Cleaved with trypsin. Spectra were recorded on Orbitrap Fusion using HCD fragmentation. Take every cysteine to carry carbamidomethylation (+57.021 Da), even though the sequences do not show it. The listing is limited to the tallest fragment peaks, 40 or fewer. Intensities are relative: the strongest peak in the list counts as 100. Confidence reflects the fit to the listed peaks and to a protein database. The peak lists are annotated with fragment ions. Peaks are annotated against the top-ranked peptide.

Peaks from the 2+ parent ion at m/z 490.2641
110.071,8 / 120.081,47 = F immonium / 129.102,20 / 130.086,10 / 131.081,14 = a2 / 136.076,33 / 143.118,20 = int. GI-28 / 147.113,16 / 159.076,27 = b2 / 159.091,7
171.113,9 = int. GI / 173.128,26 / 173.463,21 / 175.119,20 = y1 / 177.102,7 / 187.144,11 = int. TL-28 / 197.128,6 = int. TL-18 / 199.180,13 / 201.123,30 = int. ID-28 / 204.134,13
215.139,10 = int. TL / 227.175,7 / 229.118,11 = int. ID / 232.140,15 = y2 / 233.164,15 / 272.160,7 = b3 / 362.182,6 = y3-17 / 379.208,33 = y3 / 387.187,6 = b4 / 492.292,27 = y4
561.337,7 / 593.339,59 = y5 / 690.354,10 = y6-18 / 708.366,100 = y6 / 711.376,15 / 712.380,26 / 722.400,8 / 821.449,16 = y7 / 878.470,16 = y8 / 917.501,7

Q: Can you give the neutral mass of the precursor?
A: 978.514 Da, where the mass equals 2 times (m/z − 1.00728).

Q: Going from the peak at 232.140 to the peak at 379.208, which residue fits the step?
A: Here the gap is 147.068, a match for phenylalanine (F) with its residue mass of 147.068.

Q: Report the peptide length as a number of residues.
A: It has 9 residues.

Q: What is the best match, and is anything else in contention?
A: TGIDTLFGR
ID confidence: high, 99%

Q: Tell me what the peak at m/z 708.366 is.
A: Ion: y6. m/z: 708.366. Corresponds to the last 6 residues (DTLFGR), charge 1+.

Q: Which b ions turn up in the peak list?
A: b2, b3 and b4.

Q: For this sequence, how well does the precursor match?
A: theoretical_mz=490.2640; error=+0.2 ppm.